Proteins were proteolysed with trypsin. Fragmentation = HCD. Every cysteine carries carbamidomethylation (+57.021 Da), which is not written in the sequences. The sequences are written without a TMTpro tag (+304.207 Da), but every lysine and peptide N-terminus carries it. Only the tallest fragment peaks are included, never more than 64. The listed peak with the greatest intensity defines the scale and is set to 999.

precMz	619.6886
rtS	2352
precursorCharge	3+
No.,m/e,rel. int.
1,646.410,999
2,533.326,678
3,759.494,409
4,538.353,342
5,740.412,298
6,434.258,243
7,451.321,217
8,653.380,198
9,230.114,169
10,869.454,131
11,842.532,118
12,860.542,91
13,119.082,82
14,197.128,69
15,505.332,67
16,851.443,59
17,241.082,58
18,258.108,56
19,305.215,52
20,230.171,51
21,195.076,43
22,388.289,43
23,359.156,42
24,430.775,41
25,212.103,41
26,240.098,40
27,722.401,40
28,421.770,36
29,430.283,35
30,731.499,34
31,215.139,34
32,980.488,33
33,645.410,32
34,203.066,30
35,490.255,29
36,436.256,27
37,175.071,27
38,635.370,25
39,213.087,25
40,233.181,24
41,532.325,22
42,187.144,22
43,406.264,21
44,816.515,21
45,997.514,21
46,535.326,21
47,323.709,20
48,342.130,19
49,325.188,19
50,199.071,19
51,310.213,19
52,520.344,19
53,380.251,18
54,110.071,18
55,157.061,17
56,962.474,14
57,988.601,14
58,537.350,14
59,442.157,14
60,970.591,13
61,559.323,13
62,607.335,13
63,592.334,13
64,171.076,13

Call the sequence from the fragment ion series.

For precursor m/z 619.6886 and charge 3+: neutral mass 1856.044 Da.

y-ion ladder, read starting at the C-terminus, from H2O plus a proton (19.018):
y1 451.321: +432.303 = K(+304.21)
y2 538.353: +87.032 = S
y3 653.380: +115.027 = D
y4 740.412: +87.032 = S
y5 869.454: +129.042 = E
y6 997.514: +128.060 = Q
From the last y ion to the intact peptide (MH+): 859.54 = unidentified residues

b series (read from the N-terminus; start 1.007, a proton):
b1 434.258: +433.251 = E with the terminal +304.21
b2 533.326: +99.068 = V
b3 646.410: +113.084 = L/I
b4 759.494: +113.084 = L/I
b5 860.542: +101.048 = T
b6 988.601: +128.059 = Q

The matching peptide is EVILTQESDSK; 1856.039 Da is its calculated mass. Caveat: nothing in these steps tells L from I.

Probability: 99%
Matched peaks:
646.410 → b3
533.326 → b2
759.494 → b4
538.353 → y2
740.412 → y4
434.258 → b1
451.321 → y1
653.380 → y3
230.114 → int. TQ
869.454 → y5
842.532 → b5-H2O
860.542 → b5
197.128 → int. LT-H2O
505.332 → a2
851.443 → y5-H2O
258.108 → int. QE
305.215 → tag ion
359.156 → int. TQE
212.103 → int. TQ-H2O
240.098 → int. QE-H2O
722.401 → y4-H2O
731.499 → a4
215.139 → int. LT
980.488 → y6-NH3
203.066 → int. SD
490.255 → y6-H2O++
175.071 → int. SD-CO
635.370 → y3-H2O
187.144 → int. LT-CO
406.264 → a1
997.514 → y6
520.344 → y2-H2O
988.601 → b6
970.591 → b6-H2O